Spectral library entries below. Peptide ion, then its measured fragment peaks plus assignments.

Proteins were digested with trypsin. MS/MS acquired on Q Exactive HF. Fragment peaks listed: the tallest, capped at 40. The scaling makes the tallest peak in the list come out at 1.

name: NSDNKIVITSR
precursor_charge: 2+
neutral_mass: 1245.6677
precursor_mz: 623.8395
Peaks
[86.097,0.58] "imm(L/I)", [129.102,0.59], [130.086,0.27], [147.113,0.40], [174.088,0.14] "a2", [175.118,0.27] "y1",
[185.092,0.16], [199.180,0.47], [202.082,0.26] "b2", [363.199,0.24] "y3", [414.125,0.14] "b4-NH3", [450.240,0.15],
[476.284,0.54] "y4", [510.273,0.45], [523.304,0.19] "y9++", [547.917,0.13], [566.819,0.24] "y10++", [567.324,0.26] "y10++ isotope",
[575.351,0.86] "y5", [606.326,0.14], [614.842,0.32] "precursor-H2O++", [615.330,0.86] "precursor-NH3++", [632.301,0.19], [672.333,0.16] "b6",
[688.435,0.89] "y6", [705.827,0.13], [714.334,0.35], [714.830,1.00], [731.370,0.24], [816.529,0.38] "y7",
[820.869,0.38], [859.425,0.14], [931.558,0.20], [999.529,0.23], [1000.529,0.30], [1045.596,0.18] "y9",
[1070.600,0.13], [1071.609,0.16], [1098.586,0.13], [1099.584,0.16]
Match probability: 98%

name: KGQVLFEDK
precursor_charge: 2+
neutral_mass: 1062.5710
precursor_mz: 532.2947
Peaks
[84.045,0.08] "imm(E-H2O)", [84.081,1.00] "imm(K-NH3)", [86.097,0.37] "imm(L/I)", [101.108,0.08] "a1", [104.053,0.08], [110.072,0.16],
[120.081,0.09] "imm(F)", [129.102,0.88] "y1-H2O", [130.087,0.20] "y1-NH3", [136.076,0.20], [147.113,0.39] "y1", [175.119,0.31],
[200.139,0.08], [201.122,0.07], [213.159,0.08] "int. VL", [235.144,0.14], [239.093,0.10], [244.165,0.18],
[262.140,0.48] "y2", [263.139,0.07], [285.156,0.08] "int. GQV", [297.155,0.09] "b3-NH3", [373.169,0.13] "y3-H2O", [413.249,0.07] "b4",
[453.759,0.09], [501.794,0.15], [514.280,0.08], [515.262,0.08], [522.808,0.22], [523.303,0.25],
[523.783,0.31] "precursor-NH3++", [526.335,0.11] "b5", [538.252,0.22] "y4", [651.332,0.20] "y5", [664.337,0.09], [732.364,0.07],
[750.399,0.14] "y6", [801.409,0.07], [802.420,0.10], [935.483,0.28] "y8"
Match probability: 90%
Other contenders: KGQVIFEDK (confidence 5%)